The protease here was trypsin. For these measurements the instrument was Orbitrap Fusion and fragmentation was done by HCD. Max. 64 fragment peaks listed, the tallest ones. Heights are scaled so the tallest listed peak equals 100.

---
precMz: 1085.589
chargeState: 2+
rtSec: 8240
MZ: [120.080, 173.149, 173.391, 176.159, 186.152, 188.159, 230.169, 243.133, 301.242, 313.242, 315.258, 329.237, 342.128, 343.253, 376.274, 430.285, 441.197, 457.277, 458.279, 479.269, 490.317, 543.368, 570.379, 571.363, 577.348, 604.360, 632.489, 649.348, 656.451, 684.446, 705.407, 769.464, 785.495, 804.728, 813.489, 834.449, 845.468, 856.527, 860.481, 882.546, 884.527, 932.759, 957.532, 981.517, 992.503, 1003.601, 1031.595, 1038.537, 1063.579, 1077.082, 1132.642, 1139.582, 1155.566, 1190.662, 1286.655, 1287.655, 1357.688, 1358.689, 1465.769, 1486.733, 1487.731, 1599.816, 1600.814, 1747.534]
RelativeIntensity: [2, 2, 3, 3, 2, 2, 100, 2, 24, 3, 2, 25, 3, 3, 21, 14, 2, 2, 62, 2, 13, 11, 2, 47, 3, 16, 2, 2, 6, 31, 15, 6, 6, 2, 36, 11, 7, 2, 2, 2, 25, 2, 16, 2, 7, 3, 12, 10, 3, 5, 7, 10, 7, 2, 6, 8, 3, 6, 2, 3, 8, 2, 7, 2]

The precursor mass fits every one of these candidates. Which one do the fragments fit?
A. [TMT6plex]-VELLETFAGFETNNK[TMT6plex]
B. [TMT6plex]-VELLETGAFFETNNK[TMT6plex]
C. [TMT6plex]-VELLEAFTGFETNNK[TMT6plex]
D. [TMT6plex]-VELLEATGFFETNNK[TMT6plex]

Candidate C: [TMT6plex]-VELLEAFTGFETNNK[TMT6plex].

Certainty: very high, 99%
Annotation: intact tag = 230.169, b2 = 458.279, b3 = 571.363, b5 = 813.489, b4 = 684.446, b6 = 884.527, b1 = 329.237, a1 = 301.242, y1 = 376.274, y3 = 604.360, y4 = 705.407, a2 = 430.285, y2 = 490.317, b7 = 1031.595, y5 = 834.449, a3 = 543.368, y8 = 1139.582, y7 = 1038.537, y9 13C = 1287.655, b8 = 1132.642, y9 = 1286.655, a5 = 785.495, a4 = 656.451, p-17^2 = 1077.082, y10 = 1357.688, y11 = 1486.733, a7 = 1003.601, immonium F = 120.080, a6 = 856.527, y6 = 981.517, b11 = 1465.769, y12 = 1599.816, internal-EL = 243.133